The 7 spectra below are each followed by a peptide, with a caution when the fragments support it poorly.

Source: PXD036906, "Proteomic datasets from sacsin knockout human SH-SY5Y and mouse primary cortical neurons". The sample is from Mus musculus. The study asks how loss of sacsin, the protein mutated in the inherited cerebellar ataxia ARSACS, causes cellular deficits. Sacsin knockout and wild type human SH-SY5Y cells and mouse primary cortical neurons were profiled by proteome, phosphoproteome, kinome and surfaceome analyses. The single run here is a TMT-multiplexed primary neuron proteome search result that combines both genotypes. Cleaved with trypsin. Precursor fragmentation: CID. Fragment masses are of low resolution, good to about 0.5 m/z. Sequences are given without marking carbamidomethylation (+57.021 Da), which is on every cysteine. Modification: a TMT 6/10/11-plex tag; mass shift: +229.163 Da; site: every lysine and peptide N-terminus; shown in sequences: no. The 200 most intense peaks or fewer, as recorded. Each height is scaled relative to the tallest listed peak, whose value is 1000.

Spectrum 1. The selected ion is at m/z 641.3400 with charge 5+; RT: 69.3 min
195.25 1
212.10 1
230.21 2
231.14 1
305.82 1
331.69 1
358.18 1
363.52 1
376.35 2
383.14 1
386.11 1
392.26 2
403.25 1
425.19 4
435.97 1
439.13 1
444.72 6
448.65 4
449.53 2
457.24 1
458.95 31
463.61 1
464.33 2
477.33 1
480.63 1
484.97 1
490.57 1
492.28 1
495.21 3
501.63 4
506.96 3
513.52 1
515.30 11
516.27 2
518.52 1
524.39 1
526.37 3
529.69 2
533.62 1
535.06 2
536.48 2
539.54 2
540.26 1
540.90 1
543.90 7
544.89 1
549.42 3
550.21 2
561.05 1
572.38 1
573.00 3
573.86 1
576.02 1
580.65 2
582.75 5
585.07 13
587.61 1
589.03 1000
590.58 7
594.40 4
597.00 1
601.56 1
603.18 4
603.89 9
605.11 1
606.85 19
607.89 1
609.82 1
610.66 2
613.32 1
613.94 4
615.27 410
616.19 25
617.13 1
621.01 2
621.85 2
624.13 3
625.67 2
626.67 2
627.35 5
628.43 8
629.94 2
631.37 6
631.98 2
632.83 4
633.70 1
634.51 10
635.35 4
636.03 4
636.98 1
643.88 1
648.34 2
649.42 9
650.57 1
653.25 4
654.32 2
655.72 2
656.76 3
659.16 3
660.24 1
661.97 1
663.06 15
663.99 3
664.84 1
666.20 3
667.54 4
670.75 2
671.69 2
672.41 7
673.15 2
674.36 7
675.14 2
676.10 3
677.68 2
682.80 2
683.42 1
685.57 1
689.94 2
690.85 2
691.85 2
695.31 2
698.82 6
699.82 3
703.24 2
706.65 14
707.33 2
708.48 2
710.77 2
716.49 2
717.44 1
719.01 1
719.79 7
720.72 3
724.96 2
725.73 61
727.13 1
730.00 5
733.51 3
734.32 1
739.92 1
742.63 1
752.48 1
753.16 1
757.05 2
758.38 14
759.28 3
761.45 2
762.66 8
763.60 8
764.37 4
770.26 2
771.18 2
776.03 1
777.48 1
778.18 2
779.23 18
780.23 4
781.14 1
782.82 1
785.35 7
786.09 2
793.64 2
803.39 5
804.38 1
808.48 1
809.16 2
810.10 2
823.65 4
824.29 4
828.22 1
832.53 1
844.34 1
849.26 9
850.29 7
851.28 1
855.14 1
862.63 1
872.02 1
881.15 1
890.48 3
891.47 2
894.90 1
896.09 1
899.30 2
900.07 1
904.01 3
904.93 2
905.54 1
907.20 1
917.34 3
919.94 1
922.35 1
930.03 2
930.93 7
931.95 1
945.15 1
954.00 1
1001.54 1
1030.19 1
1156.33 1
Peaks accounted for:
- y17^3, 725.73
- b6^2, 458.95
Candidate: VATYDHIGPNVCMGDHKPVFLAFR - 60%

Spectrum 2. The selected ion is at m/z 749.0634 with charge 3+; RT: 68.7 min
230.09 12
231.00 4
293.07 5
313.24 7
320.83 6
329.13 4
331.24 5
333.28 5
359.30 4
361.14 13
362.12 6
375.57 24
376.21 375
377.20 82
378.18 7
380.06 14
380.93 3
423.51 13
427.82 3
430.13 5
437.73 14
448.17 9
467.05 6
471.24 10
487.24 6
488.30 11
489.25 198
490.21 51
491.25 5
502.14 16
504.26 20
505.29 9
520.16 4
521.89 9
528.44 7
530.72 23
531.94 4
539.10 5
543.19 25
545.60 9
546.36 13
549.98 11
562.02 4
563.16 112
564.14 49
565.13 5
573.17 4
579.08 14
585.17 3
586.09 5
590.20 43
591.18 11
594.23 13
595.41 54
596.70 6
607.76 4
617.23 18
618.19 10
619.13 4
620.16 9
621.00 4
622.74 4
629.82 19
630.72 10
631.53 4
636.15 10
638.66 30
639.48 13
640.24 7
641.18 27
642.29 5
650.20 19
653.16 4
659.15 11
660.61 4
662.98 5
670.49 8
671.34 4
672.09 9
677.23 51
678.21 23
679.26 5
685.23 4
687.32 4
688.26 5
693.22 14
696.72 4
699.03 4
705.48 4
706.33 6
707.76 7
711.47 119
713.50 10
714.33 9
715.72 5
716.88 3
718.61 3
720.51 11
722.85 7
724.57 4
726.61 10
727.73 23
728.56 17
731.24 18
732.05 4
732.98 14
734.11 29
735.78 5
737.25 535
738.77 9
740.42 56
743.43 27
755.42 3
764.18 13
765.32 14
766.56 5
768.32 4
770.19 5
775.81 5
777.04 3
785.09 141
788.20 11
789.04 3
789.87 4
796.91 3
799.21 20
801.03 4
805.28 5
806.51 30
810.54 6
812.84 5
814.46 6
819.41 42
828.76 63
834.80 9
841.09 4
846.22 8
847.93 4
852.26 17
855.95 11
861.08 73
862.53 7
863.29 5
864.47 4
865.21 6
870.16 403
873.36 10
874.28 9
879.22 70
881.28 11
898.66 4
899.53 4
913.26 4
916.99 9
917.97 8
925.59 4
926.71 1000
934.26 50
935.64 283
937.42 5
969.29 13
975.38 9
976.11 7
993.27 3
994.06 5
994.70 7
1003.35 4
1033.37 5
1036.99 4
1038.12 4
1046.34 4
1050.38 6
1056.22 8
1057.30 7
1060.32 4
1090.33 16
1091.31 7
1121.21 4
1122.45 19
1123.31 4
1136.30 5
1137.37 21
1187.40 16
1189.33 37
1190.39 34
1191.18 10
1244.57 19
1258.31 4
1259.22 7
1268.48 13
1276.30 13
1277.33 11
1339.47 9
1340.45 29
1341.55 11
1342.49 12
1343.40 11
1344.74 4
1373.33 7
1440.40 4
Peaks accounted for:
- y1 +K, 376.21
- y2 +L, 489.25
- y3 +T, 590.20
- y4 +S, 677.23
- y5 +E, 806.51
- b9, 1189.33
- b9^2, 595.41
- b10^2 +S, 638.66
- b12^2 +YE, 785.09
- b15^2 +STL, 935.64
- b11-H2O^2, 711.47
- b13-H2O^2, 819.41
- b14-H2O^2, 870.16
- b15-H2O^2, 926.71
- y1+i, 377.20
- y2+i, 490.21
- y3+i, 591.18
- y4+i, 678.21
- b9+i, 1190.39
Candidate: VGAQNFEDVSYESTLK - 90%
Molecular formula: C94[13C]8H159N21[15N]2O33
Explained intensity: 55%

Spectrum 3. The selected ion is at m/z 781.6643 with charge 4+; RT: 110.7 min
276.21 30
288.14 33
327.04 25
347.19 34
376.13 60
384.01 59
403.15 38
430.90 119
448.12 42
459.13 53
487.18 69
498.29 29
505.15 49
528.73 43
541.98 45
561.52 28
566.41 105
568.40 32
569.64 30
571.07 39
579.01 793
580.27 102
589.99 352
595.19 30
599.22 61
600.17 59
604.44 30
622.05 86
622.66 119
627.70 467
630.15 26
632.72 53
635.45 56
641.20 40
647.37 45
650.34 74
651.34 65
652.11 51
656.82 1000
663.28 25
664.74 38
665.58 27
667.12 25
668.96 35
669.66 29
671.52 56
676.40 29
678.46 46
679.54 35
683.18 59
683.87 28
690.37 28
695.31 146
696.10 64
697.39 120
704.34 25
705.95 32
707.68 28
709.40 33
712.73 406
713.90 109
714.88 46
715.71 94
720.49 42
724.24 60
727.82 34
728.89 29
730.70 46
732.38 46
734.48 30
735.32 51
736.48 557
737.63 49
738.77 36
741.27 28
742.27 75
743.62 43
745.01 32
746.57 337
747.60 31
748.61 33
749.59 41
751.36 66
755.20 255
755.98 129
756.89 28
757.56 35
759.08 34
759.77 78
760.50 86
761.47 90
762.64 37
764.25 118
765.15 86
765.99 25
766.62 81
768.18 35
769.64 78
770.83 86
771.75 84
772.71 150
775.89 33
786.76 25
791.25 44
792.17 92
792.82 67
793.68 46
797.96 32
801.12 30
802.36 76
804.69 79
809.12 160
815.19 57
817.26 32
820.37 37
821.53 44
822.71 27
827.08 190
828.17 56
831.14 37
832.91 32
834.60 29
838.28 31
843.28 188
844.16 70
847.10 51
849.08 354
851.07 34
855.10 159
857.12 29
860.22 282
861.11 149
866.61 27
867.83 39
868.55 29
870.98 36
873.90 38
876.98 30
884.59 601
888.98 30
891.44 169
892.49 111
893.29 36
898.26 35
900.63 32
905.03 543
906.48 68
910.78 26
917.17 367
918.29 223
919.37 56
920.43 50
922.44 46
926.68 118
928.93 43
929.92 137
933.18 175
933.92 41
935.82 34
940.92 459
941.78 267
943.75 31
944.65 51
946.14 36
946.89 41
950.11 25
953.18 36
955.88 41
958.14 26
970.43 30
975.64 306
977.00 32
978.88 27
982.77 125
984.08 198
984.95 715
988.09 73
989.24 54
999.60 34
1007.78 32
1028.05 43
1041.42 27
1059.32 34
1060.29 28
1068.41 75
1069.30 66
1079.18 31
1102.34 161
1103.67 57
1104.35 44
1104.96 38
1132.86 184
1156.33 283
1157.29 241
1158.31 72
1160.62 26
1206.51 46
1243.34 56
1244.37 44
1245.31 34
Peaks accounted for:
- y4, 448.12
- y8, 860.22
- y9 +G, 917.17
- y12 +PAA, 1156.33
- y13^2 +S, 622.05
- y16^2 +LAL, 770.83
- y17^2 +L, 827.08
- b12^2, 792.17
- b13^2 +L, 849.08
- b14^2 +A, 884.59
- b15^2 +L, 940.92
- b16^2 +S, 984.95
- b20^2, 1132.86
- y8-NH3, 843.28
- b3 or y12^2, 579.01
- y8-NH3+i, 844.16
- y8+i, 861.11
- y9+i, 918.29
- y12+i, 1157.29
Candidate: HLVPGADYDLCLLALSPAAGPSDLTATR - 90%
Molecular formula: C135[13C]4H224N35[15N]O43S
Explained intensity: 28%

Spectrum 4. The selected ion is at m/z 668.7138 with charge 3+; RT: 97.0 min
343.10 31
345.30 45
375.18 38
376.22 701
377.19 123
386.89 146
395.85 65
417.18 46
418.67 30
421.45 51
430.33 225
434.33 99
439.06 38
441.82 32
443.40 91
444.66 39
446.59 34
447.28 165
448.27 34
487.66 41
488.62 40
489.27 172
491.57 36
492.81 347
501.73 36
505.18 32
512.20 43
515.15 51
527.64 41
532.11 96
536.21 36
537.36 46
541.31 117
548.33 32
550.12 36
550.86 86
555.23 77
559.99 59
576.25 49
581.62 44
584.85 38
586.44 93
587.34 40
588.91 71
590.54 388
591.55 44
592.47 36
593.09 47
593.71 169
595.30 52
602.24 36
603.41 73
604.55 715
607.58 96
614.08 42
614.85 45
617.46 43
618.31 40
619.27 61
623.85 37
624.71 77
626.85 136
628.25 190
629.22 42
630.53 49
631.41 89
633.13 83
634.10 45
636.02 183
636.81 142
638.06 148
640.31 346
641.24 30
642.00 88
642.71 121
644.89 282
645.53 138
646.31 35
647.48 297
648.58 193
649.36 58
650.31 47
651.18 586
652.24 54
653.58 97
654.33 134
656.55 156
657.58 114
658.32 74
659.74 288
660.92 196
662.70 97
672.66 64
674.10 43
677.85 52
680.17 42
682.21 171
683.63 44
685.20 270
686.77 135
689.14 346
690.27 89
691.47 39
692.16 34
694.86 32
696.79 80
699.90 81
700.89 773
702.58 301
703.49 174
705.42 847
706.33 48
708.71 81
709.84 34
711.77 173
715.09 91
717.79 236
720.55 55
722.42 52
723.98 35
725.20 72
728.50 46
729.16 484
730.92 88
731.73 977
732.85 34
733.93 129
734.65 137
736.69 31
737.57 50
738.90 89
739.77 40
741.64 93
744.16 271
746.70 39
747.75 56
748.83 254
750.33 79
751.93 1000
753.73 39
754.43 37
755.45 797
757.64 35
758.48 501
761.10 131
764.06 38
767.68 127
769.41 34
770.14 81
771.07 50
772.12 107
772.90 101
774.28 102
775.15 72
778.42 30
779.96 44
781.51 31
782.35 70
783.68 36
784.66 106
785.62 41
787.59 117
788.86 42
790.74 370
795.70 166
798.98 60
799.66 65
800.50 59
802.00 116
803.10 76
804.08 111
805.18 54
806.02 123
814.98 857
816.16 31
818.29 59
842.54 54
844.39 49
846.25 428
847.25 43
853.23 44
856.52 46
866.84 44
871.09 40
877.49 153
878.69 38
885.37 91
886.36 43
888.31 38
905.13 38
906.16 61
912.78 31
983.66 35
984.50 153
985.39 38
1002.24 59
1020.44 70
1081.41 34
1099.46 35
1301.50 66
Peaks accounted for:
- y1 +K, 376.22
- y2 +L, 489.27
- y3 +D, 604.55
- y7, 1020.44
- y11^2, 689.14
- b4, 628.25
- b7 +GSL, 885.37
- b7^2, 443.40
- b8 +V, 984.50
- b8^2, 492.81
- b10^2 +DS, 593.71
- b11^2 +D, 651.18
- b12^2 +V, 700.89
- b13^2 +D, 758.48
- b14^2 +L, 814.98
- y1+i, 377.19
- b4+i, 629.22
- b7+i, 886.36
- b8+i, 985.39
Candidate: GIDLGSLVDSDVDLK - 90%
Molecular formula: C82[13C]8H152N18[15N]2O30
Explained intensity: 24%

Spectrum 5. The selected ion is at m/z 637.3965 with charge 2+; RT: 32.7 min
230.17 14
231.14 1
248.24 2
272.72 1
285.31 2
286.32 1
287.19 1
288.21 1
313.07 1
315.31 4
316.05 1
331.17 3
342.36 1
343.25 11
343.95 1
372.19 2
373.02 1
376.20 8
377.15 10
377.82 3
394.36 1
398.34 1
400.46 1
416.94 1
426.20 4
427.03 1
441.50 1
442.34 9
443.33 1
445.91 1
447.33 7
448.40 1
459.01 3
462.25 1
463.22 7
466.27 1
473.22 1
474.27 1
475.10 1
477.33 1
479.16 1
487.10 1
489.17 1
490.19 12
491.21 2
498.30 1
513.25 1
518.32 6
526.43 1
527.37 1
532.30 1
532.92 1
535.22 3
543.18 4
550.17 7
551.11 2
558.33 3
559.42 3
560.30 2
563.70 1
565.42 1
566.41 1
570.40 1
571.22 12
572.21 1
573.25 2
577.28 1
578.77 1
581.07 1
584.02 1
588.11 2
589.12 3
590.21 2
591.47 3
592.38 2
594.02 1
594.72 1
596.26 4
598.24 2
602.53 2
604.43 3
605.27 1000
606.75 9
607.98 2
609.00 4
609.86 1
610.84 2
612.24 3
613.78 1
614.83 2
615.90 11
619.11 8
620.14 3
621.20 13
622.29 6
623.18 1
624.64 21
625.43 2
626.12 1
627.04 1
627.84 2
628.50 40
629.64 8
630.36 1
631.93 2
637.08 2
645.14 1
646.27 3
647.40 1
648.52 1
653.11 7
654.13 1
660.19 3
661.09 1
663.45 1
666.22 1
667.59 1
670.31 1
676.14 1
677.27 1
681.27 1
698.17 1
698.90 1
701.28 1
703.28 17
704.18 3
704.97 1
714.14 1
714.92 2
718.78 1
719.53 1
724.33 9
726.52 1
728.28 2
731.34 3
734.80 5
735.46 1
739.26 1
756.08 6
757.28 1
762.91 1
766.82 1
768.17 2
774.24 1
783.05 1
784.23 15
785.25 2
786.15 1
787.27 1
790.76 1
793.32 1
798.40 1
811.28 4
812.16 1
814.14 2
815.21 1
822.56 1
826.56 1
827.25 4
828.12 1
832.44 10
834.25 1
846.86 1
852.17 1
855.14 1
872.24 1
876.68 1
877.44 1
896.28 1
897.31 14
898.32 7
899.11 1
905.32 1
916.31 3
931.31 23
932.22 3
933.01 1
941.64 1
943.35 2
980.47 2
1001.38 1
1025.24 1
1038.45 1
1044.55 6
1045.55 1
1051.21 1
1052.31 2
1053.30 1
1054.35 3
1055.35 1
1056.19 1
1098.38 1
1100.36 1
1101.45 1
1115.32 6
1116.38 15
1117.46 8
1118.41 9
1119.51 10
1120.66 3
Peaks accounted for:
- y7, 931.31
- y7+i, 932.22
Candidate: IVEGQAAK - 90%
Molecular formula: C51[13C]8H102N12[15N]2O16
Explained intensity: 2%

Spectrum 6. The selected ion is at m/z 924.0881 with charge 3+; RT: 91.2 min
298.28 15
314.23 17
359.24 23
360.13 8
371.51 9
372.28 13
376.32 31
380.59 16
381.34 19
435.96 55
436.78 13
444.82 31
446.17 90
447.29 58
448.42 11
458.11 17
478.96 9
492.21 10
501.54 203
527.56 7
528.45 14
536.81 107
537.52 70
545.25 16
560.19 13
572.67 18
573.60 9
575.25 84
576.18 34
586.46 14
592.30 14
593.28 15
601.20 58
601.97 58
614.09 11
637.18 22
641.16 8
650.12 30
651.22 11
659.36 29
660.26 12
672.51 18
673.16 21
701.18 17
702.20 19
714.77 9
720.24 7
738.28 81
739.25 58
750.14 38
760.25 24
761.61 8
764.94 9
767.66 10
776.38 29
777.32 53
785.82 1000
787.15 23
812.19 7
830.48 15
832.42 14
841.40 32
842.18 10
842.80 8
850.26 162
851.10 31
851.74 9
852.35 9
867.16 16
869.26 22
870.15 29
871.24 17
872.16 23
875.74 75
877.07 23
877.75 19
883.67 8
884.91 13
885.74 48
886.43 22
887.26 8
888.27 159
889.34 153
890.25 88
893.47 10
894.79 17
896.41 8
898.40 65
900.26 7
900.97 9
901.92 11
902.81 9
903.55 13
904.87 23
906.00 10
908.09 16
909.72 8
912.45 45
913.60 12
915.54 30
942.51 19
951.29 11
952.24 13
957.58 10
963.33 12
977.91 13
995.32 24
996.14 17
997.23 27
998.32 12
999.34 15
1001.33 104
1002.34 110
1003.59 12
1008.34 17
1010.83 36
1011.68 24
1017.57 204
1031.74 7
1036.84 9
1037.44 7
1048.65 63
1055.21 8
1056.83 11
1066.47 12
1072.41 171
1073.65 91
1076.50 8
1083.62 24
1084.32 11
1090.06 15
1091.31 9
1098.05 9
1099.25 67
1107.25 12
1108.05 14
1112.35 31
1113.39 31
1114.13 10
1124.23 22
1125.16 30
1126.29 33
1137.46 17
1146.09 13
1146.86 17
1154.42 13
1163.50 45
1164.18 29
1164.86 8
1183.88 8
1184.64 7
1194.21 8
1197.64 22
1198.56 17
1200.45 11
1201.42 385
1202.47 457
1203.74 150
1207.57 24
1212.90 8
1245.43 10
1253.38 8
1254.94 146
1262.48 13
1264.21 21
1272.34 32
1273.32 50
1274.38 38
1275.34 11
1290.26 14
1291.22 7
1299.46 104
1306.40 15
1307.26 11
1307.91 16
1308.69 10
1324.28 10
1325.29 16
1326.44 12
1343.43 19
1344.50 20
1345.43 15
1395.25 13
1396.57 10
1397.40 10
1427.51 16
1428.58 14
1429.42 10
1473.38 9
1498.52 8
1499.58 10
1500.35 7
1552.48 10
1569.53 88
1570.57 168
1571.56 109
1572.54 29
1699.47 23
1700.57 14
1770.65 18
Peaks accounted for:
- y4, 446.17
- y5 +E, 575.25
- y6 +Y, 738.28
- y7 +M, 869.26
- y9 +DQ, 1112.35
- y10 +C, 1272.34
- y13 +PEA, 1569.53
- y13^2, 785.82
- y14^2 +E, 850.26
- b5, 760.25
- b6 +Q, 888.27
- b7 +I, 1001.33
- b8 +A, 1072.41
- b8^2, 536.81
- b9 +E, 1201.42
- y5+i, 576.18
Candidate: EGENTQIAEPEACDQMYESLAR - 99%
Molecular formula: C111[13C]4H181N30[15N]O44S2
Explained intensity: 33%

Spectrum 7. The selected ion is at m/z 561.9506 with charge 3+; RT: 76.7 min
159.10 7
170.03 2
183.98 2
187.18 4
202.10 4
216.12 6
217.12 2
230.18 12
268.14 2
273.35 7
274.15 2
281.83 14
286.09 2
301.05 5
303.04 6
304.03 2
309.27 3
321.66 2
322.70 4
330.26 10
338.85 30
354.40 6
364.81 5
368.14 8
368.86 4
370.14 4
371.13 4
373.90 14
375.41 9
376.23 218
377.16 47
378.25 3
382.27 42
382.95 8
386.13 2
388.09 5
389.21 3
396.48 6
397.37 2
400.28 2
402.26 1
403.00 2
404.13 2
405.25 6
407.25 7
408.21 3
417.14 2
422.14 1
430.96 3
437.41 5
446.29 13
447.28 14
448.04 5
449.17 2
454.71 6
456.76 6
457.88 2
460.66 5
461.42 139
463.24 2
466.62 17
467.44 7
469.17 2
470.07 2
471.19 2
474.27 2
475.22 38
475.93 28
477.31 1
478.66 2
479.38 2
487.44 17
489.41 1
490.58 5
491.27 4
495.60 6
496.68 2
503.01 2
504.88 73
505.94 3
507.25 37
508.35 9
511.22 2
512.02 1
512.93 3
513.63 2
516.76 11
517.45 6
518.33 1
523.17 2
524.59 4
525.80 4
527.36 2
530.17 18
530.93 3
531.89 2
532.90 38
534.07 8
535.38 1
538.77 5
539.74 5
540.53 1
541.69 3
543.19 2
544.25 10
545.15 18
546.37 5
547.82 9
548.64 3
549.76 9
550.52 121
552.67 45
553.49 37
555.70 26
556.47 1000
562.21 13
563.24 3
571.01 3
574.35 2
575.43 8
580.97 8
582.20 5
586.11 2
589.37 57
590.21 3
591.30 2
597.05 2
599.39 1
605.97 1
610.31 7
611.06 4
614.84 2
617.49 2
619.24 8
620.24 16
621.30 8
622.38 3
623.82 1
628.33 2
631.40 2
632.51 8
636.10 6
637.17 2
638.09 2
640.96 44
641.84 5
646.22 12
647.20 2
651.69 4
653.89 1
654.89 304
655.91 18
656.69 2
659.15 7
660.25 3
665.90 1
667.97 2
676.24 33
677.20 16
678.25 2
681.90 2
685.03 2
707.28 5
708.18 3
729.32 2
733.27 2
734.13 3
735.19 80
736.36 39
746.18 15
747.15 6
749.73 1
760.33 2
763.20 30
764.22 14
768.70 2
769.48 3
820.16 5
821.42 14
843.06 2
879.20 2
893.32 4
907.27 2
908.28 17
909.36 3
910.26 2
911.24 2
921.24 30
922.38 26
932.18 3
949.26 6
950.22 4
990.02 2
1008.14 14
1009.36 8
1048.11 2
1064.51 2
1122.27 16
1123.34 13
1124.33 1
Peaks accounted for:
- y1 +K, 376.23
- y3 +NW, 676.24
- y3^2, 338.85
- y4 +S, 763.20
- y4^2, 382.27
- y5^2 +W, 475.22
- b2 +MD, 475.93
- b4 +CV, 735.19
- b5 +W, 921.24
- b5^2, 461.42
- b6^2 +S, 504.88
- b8^2 +NW, 654.89
- b7-H2O^2, 552.67
- y1+i, 377.16
- y3+i, 677.20
- b4+i, 736.36
- y4+i, 764.22
Candidate: MDCVWSNWK - 99%
Molecular formula: C70[13C]8H116N16[15N]2O19S2
Explained intensity: 35%